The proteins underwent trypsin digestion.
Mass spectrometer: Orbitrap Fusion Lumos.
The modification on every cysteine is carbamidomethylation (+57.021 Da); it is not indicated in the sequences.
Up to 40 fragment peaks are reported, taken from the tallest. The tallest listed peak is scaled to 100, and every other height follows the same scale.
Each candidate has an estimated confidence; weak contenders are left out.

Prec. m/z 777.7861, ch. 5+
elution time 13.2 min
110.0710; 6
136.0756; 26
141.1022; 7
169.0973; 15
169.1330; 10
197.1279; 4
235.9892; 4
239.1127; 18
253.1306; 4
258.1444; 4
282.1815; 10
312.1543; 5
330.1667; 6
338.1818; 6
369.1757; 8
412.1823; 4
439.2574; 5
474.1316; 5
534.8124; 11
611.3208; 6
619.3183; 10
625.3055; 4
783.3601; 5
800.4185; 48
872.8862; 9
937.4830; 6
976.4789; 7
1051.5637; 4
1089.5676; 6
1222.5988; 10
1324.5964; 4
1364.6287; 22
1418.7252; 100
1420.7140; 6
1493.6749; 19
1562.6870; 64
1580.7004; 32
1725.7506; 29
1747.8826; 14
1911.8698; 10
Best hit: THVTLHGTELCDESYPALLTDIPVGDLHPGEQLEK
How sure: high, 90%
Alternative assignments: none
Modified residues: only the fixed ones; Error: +0.1 ppm
Matched peaks:
* 800.4185 = y7
* 937.4830 = y8
* 1222.5988 = y11
* 1418.7252 = y13
* 1747.8826 = y16
* 239.1127 = b2
* 338.1818 = b3
* 976.4789 = b9
* 1089.5676 = b10
* 625.3055 = b11^2
* 1364.6287 = b12
* 1493.6749 = b13
* 1580.7004 = b14
* 1911.8698 = b17
* 258.1444 = y2-H2O
* 1562.6870 = b14-H2O
* 1725.7506 = b15-H2O
* 141.1022 = internal-PA-CO
* 169.0973 = internal-PA
* 169.1330 = internal-PV-CO
* 197.1279 = internal-PV
* 282.1815 = internal-PAL
* 312.1543 = internal-LTD-H2O
* 330.1667 = internal-LTD
* 369.1757 = internal-PVGD
* 412.1823 = internal-PGEQ
* 619.3183 = internal-PVGDLH
* 110.0710 = Imm-H
* 136.0756 = Imm-Y